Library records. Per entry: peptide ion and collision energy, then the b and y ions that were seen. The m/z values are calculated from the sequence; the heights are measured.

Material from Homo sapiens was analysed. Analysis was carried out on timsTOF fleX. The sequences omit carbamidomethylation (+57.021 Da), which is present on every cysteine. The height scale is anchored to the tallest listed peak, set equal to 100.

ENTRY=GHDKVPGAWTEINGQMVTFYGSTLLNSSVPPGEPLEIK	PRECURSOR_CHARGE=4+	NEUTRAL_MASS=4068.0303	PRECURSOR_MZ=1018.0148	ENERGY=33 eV
> 438.210 19 <b4>
> 490.277 100 <y9++>
> 525.262 83 <b10++>
> 539.811 60 <y10++>
> 599.376 31 <y5>
> 646.325 43 <b12++>
> 785.440 25 <y7>
> 882.493 50 <y8>
> 979.546 8 <y9>
> 1078.614 28 <y10>
> 1165.646 31 <y11>
$$$$

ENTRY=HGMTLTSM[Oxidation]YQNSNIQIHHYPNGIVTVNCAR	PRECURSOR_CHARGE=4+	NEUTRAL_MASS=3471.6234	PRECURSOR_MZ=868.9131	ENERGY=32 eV
> 619.298 100 <y5>
> 720.346 49 <y6>
> 750.872 100 <y13++>
> 797.853 82 <b14++>
> 819.402 34 <y14++>
> 819.414 85 <y7>
> 875.375 48 <b8>
> 932.498 63 <y8>
> 989.520 28 <y9>
> 1038.438 65 <b9>
> 1053.537 49 <y18++>
> 1097.053 96 <y19++>
> 1137.015 58 <b19++>
> 1154.074 82 <y20++>
> 1200.615 39 <y11>
$$$$

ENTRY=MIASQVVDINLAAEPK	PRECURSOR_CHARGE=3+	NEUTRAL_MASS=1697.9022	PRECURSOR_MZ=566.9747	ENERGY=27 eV
> 244.166 47 <y2>
> 371.708 64 <y7++>
> 444.245 29 <y4>
> 515.282 48 <y5>
> 535.298 49 <y10++>
> 628.366 28 <y6>
> 729.396 14 <b7>
> 742.409 63 <y7>
> 844.423 41 <b8>
> 855.493 100 <y8>
> 957.507 26 <b9>
> 970.520 13 <y9>
> 1071.550 7 <b10>
$$$$